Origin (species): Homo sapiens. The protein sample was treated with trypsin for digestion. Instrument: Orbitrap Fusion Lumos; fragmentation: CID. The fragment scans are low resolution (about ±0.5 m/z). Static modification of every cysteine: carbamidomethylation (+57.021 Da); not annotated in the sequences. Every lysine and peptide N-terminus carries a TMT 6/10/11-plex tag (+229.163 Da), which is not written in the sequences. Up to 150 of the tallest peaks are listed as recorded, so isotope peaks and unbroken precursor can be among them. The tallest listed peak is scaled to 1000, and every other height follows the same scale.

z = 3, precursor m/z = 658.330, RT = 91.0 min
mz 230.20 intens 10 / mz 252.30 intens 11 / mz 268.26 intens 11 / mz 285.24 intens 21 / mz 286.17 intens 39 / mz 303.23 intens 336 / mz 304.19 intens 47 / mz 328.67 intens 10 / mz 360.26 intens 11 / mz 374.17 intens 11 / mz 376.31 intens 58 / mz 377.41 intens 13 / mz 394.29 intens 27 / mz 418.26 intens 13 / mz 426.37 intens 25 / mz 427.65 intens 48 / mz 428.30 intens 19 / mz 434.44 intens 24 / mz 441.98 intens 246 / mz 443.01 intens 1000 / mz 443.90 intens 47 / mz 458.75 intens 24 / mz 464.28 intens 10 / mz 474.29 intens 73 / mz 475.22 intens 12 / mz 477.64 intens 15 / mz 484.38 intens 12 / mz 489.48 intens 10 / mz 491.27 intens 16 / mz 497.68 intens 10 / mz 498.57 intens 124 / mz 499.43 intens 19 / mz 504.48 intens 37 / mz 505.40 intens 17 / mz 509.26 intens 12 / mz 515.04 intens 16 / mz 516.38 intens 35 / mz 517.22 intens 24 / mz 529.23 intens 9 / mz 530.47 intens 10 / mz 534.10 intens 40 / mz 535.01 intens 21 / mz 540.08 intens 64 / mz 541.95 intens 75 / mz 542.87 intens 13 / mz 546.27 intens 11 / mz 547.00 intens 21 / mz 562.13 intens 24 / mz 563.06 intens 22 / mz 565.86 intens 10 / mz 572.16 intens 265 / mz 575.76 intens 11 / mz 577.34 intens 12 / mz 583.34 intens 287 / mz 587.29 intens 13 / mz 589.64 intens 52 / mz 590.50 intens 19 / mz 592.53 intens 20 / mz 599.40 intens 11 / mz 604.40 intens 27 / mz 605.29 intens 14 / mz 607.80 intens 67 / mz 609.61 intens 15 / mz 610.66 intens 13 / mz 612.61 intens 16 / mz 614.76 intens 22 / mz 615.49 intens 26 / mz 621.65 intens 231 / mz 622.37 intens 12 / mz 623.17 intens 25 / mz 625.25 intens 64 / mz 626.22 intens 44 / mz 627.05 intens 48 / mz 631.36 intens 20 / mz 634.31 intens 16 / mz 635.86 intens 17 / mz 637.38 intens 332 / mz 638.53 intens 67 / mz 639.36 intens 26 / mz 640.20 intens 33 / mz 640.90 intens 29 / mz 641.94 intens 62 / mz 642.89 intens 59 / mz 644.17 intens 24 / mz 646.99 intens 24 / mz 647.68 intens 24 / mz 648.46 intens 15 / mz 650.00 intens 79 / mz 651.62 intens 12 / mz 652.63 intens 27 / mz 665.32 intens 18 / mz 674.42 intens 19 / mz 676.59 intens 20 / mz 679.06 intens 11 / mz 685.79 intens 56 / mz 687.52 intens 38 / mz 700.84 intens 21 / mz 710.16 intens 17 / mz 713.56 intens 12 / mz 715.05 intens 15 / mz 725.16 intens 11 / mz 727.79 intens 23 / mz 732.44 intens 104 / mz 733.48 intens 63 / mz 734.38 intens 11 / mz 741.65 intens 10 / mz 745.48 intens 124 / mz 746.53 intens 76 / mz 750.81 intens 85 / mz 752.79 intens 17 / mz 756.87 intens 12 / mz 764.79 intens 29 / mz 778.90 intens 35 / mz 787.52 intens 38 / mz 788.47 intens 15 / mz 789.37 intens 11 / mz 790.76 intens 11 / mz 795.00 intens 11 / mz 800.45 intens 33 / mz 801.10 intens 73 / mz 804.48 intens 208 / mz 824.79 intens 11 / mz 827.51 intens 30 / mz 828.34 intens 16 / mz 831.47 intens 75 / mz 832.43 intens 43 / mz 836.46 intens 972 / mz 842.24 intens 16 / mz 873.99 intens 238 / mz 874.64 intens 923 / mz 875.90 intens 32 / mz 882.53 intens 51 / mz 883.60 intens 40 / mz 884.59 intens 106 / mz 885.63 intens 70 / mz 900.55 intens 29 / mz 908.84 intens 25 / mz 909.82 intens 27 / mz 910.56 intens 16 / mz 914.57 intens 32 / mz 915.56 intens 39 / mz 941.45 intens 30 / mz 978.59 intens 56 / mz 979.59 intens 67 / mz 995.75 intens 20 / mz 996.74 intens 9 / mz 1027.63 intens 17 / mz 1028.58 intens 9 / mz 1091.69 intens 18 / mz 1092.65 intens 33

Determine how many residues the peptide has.
15 residues in total.

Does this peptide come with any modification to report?
Yes: oxidation on M8.

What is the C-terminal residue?
That is arginine (R).

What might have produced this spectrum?
EDLSAHLM(+15.99)VAGWDQR
Reliability: firm, 99%
Lower-ranked matches: none in contention

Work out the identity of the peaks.
303.23 y2
441.98 b6^2+
474.29 b2
475.22 b2 13C
498.57 b7^2+
572.16 b8^2+
604.40 y4
605.29 y4 13C
621.65 b9^2+
732.44 y6
733.48 y6 13C
745.48 b5
746.53 b5 13C
750.81 y13^2+
831.47 y7
832.43 y7 13C
882.53 b6
978.59 y8

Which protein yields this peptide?
Proteasome subunit beta type-9 (PSMB9, P28065), residues 112 to 126.

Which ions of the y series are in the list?
y2, y4, y6, y7, y8 and y13.

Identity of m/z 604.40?
You are looking at y4 at m/z 604.40, which corresponds to the last 4 residues (WDQR), charge 1+.